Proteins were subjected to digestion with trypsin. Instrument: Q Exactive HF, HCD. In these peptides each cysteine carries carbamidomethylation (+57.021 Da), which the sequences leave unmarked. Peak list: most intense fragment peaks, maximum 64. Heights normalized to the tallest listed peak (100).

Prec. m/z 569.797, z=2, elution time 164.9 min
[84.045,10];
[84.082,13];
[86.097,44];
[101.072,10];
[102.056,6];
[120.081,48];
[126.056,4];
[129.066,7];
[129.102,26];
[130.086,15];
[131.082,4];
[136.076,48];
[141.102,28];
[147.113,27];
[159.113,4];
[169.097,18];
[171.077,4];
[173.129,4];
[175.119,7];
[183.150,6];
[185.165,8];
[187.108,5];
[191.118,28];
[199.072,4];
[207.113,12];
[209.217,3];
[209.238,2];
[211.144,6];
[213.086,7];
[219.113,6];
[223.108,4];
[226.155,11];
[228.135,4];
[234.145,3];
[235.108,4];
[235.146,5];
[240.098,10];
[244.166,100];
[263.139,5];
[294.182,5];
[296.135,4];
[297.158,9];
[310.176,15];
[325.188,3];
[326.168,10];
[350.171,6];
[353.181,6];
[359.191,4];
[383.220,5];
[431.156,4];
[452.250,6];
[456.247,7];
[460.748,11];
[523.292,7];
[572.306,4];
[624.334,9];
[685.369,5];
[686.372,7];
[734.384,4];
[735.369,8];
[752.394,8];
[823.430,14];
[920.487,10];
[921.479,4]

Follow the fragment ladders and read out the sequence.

Converting the precursor at m/z 569.797 (2+) to neutral mass gives 1137.579 Da.

Series: y; read from: C-terminus; start: water plus a proton (19.018):
y1 147.113: +128.095 = K
y2 294.182: +147.069 = F
y4 452.250: +158.068 = a gap that may be A + S, or G + T (this step gives no order)
y5 523.292: +71.042 = A
y6 624.334: +101.042 = T
y7 752.394: +128.060 = Q
y8 823.430: +71.036 = A
y9 920.487: +97.057 = P
From: last y ion; to: whole peptide (MH+); difference: 218.10 = a gap that may be A + F (this step gives no order)

These singly charged ions give only part of the sequence: <218.10>PAQTA<158.068>FK.

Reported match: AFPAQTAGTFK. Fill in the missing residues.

218.10 = AF (calculated 218.106)
158.068 = GT (calculated 158.069)
Calculated mass 1137.582 Da; observed 1137.579 Da.

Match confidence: 99%
Fragment matches:
120.08 → imm F
191.12 → a2
147.11 → y1
129.10 → y1-H2O
130.09 → y1-NH3
823.43 → y8
84.08 → imm K-NH3
460.75 → y9^2+
101.07 → imm Q
84.05 → imm Q-NH3
920.49 → y9
297.16 → int PAQ
624.33 → y6
735.37 → y7-NH3
752.39 → y7
523.29 → y5
452.25 → y4
219.11 → b2
294.18 → y2
734.38 → y7-H2O